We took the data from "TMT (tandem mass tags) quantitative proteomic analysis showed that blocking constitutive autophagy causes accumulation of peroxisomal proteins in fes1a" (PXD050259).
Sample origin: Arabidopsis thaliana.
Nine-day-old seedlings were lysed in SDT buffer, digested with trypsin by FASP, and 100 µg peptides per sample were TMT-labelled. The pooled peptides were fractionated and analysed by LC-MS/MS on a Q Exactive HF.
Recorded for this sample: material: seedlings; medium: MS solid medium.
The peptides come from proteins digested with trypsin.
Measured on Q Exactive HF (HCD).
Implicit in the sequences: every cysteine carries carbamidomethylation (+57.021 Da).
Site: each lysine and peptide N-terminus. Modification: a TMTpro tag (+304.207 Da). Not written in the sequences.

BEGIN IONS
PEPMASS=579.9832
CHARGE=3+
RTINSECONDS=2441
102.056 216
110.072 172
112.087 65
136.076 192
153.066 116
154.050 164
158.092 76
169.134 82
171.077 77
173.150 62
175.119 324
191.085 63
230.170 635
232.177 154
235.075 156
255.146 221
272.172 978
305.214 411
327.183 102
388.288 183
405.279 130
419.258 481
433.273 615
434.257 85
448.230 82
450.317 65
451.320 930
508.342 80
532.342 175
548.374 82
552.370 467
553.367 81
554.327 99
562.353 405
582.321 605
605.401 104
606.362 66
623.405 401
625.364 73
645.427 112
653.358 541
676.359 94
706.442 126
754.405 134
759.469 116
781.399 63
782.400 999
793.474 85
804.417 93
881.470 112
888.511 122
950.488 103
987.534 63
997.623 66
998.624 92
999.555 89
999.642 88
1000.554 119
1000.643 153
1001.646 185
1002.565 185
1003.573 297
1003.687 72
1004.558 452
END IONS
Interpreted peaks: {"y_1": 451.320, "y_2": 552.370, "y_3": 623.405, "b_1": 419.258, "b_2": 582.321, "b_3": 653.358, "b_4": 782.400, "b_5": 881.470, "y_4-64": 706.442, "y_5-64": 793.474, "b_6-18": 950.488, "a_2": 554.327, "a_3": 625.364, "a_4": 754.405, "immonium E": 102.056, "immonium Y": 136.076, "cleaved tag": 305.214}
Proposed peptide: NYAEVSM[Oxidation]ATK
Estimated probability: 99%
PTMs: oxidation on M7; Elemental formula: C63[13C]14H126N14[15N]4O24S; Share of listed intensity explained: 43%; Bond coverage: 8 of 9; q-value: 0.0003; Measured neutral mass: 1736.928 Da